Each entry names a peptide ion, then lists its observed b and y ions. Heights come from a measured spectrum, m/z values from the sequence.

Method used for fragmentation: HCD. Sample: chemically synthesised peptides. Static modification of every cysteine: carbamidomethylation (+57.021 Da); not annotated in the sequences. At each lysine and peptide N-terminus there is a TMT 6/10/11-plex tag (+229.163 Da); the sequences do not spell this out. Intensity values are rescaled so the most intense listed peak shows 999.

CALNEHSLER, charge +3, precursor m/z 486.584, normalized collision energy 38
504.278  999 y4 / 461.238  719 b2 / 688.365  450 b4 / 574.322  420 b3 / 390.201  360 b1 / 175.119  350 y1 /
641.337  350 y5 / 817.408  320 b5 / 321.172  280 y5++ / 417.246  190 y3 / 770.379  110 y6 / 477.737  100 b6++ /
884.422  100 y7 / 304.162  80 y2 / 521.253  70 b7++ / 442.715  30 y7++ / 385.693  20 y6++ / 499.257  20 y8++ /
1068.543  20 y9

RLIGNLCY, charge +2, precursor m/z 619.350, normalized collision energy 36
783.504  999 b5 / 182.081  849 y1 / 392.256  849 b5++ / 528.813  679 b7++ / 342.112  559 y2 / 386.271  340 b1 /
896.588  280 b6 / 448.798  180 b6++ / 1056.619  170 b7 / 669.461  130 b4 / 499.355  90 b2

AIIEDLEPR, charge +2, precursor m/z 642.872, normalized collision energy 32
272.172  999 y2 / 771.445  639 b5 / 1013.572  589 b7 / 514.298  500 y4 / 884.529  170 b6 / 414.291  150 b2 /
301.207  140 b1 / 656.418  110 b4 / 527.375  100 b3 / 984.536  90 y8 / 175.119  80 y1 / 871.452  80 y7 /
629.325  70 y5 / 758.368  40 y6 / 1110.624  20 b8 / 401.214  10 y3

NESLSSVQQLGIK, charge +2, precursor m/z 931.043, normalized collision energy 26
376.276  999 y1 / 546.381  845 y3 / 473.256  461 b2 / 673.372  461 b4 / 915.582  461 y6 / 1315.706  461 b10 /
659.465  384 y4 / 946.504  384 b7 / 1188.715  384 y9 / 1485.811  384 b12 / 787.524  307 y5 / 1074.563  307 b8 /
1202.621  307 b9 / 1388.831  307 y11 / 344.213  230 b1 / 560.288  230 b3 / 760.404  230 b5 / 847.436  230 b6 /
1101.683  230 y8 / 1372.727  230 b11 / 489.360  154 y2 / 1014.651  154 y7 / 1301.799  77 y10 / 1517.874  77 y12

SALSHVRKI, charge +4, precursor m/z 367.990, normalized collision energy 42
317.202  999 b1 / 388.239  929 b2 / 372.768  150 y4++ / 484.814  150 y6++ / 501.323  140 b3 / 489.360  120 y2 /
441.298  90 y5++ / 588.355  60 b4 / 294.534  40 y5+++ / 323.234  40 y3++